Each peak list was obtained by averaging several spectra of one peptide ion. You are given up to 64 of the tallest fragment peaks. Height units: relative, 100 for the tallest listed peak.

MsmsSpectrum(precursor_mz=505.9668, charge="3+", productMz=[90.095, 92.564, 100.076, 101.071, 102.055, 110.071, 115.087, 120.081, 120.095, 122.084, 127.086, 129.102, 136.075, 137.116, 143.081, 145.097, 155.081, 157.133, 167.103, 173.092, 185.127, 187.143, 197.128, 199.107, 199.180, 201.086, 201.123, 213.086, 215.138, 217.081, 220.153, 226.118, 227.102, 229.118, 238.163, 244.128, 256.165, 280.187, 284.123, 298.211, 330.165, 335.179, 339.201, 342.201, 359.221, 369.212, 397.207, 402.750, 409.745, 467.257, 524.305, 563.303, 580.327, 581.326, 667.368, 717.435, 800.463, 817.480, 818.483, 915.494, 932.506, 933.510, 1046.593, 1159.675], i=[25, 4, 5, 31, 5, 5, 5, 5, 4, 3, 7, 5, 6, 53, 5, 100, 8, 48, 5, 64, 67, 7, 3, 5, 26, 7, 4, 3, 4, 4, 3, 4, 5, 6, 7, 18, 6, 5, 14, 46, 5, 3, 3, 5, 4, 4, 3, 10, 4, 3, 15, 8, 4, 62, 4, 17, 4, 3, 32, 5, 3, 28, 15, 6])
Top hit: TAAILLDTK(+8)GPEIR(+10) (99%)
Modifications: a heavy SILAC label on K9 and a heavy SILAC label on R14
Molecular formula: C54[13C]12H116N12[15N]6O21
Matched intensity: 66%
Backbone bonds with an ion: 11 of 13
Residues whose order the peaks leave open: T1-A2, P11-E12
What each peak is: a2 at 145.10 | y1 at 185.13 | b2 at 173.09 | y5 at 581.33 | y2 at 298.21 | y7 at 818.48 | y8 at 933.51 | b3 at 244.13 | y6 at 717.44 | y9 at 1046.59 | y4 at 524.31 | int GPE at 284.12 | b2-H2O at 155.08 | int TK(+8) at 238.16 | int AAI at 256.17 | y10 at 1159.68 | int LD at 229.12 | immonium E at 102.06 | int AA-CO at 115.09 | int AA at 143.08 | int LLD at 342.20 | int LDT at 330.17 | int PE at 227.10 | y8-H2O at 915.49 | int PE-CO at 199.11 | y7(2+) at 409.75 | int LD-CO at 201.12 | int DT at 217.08 | y6(2+) at 359.22 | b3-H2O at 226.12 | int TK(+8)-H2O at 220.15 | int GPEI at 397.21 | y8(2+) at 467.26 | b4-H2O at 339.20

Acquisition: The sample was prepared from Escherichia coli. These are HCD spectra.